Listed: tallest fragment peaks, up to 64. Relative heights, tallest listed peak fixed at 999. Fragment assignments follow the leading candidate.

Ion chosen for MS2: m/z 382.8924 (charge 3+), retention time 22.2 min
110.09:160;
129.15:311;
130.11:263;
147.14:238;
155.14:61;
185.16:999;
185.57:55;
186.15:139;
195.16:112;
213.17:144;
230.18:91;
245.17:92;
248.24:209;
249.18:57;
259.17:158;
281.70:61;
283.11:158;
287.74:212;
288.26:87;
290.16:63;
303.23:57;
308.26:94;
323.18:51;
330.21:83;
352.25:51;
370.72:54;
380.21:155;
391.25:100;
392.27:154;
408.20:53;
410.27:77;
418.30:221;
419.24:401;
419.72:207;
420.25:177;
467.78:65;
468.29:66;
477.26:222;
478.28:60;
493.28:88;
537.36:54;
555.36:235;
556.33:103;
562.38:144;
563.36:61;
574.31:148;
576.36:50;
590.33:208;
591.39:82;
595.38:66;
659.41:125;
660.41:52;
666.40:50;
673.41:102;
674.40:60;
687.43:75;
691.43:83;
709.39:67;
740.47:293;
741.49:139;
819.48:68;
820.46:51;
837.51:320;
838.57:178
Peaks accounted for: {"147.14": "y1 +K", "248.24": "y2 +T", "418.30": "y4 +GL", "555.36": "y5 +H", "740.47": "y7 +GQ", "370.72": "y7++", "837.51": "y8 +P", "419.24": "y8++", "467.78": "y9++ +P", "213.17": "b2 +VI", "129.15": "y1-H2O", "230.18": "y2-H2O", "537.36": "y5-H2O", "666.40": "y6-NH3", "819.48": "y8-H2O", "410.27": "y8-H2O++", "195.16": "b2-H2O", "287.74": "b6-H2O++", "185.16": "a2", "110.09": "immonium H", "556.33": "y5 13C", "741.49": "y7 13C", "838.57": "y8 13C"}
Likeliest peptide: VIPPGQHGLTK
Confidence: 99%
Molecular formula: C52H87N15O14 | Monoisotopic mass: 1145.6557 Da | Mass error: -0.3 ppm | Bonds covered: 7 of 10 | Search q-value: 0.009 | Measured neutral mass: 1145.655 Da | Order taken from the database: V1-I2, G5-Q6, G8-L9

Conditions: The sample was prepared from Chlamydomonas reinhardtii. Conditions of this sample: material: cells; genotype: expressing Venus-3xFLAG-tagged chloroplast protein; treatment: anti-FLAG affinity purification; medium: TP medium, air bubbling, 150 umol photons m-2 s-1 light; extract: FLAG pull-down eluate, in-gel tryptic digest. Peptides were generated by digestion with trypsin. Analysis was carried out on Orbitrap Fusion Lumos. Fragment masses are of low resolution, good to about 0.5 m/z.